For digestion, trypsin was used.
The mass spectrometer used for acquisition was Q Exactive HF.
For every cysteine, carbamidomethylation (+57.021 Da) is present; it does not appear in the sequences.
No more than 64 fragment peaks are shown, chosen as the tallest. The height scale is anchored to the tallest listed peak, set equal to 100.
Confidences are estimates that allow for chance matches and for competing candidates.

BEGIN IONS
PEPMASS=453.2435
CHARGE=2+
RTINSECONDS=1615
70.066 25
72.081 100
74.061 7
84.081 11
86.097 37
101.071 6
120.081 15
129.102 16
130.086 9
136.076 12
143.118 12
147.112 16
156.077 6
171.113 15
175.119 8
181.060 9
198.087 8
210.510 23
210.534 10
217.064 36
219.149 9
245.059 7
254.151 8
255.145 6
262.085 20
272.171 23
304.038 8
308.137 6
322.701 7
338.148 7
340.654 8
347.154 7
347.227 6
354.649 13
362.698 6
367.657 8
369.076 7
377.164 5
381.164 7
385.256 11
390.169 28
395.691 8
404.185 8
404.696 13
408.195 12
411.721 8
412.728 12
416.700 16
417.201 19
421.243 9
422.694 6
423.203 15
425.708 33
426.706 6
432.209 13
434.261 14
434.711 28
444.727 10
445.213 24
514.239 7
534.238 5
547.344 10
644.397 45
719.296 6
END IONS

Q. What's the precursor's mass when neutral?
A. By the relation M = (m/z − 1.00728) × 2, M is 904.472 Da.

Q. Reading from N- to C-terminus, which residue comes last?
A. K, that is, lysine.

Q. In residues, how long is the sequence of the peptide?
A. A total of 8 residues.

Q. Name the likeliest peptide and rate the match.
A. M[Oxidation]NPLSSLK
Reliability: confident, 99%

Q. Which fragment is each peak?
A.
immonium P: 70.066
immonium K-17: 84.081
immonium L/I: 86.097
y1-18: 129.102
y1-17: 130.086
y1: 147.112
b2-64: 198.087
b2-17: 245.059
b2: 262.085
y6^2+: 322.701
y3: 347.227
p-64^2+: 421.243
y4: 434.261
p-17^2+: 444.727
y5: 547.344
y6: 644.397

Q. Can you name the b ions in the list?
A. b2.